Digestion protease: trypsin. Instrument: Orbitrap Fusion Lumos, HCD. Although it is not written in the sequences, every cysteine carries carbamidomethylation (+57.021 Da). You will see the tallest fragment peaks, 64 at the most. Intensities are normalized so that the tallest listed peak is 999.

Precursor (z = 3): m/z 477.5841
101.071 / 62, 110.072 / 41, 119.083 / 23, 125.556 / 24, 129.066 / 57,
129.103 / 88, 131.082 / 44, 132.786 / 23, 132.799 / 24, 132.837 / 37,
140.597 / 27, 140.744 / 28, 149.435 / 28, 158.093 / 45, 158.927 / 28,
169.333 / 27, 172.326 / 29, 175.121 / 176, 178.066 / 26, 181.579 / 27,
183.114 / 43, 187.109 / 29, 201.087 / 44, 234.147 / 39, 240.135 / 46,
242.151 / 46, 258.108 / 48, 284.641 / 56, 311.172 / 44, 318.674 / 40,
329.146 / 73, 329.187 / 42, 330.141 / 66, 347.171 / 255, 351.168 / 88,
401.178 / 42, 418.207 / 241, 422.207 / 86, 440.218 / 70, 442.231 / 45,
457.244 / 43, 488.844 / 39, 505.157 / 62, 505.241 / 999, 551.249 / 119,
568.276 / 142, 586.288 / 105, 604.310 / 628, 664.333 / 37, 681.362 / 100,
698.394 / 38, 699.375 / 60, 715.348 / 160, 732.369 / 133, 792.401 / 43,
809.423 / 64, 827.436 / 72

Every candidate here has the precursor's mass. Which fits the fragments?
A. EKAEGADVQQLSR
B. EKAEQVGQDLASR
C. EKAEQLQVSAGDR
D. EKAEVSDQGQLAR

C
Number of matched b and y ions: 3 for A, 3 for B, 10 for C and 2 for D.

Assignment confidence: near certain, 99%
Explained peaks:
y5+ 505.24
y6+ 604.31
y3+ 347.17
y4+ 418.21
y1+ 175.12
y7-NH3+ 715.35
b5-H2O+ 568.28
y7+ 732.37
b5+ 586.29
b6-H2O+ 681.36
int. AEQ 329.15
b7+ 827.44
b4-H2O+ 440.22
y3-NH3+ 330.14
b7-H2O+ 809.42
Q immonium 101.07
b6+ 699.38
int. AG 129.07
b5-H2O++ 284.64
b2-H2O+ 240.14
int. QL 242.15
int. AEQL 442.23
y1-NH3+ 158.09
int. AE 201.09
b3-H2O+ 311.17
int. KAEQ 457.24
y4-NH3+ 401.18
b3+ 329.19
int. VS 187.11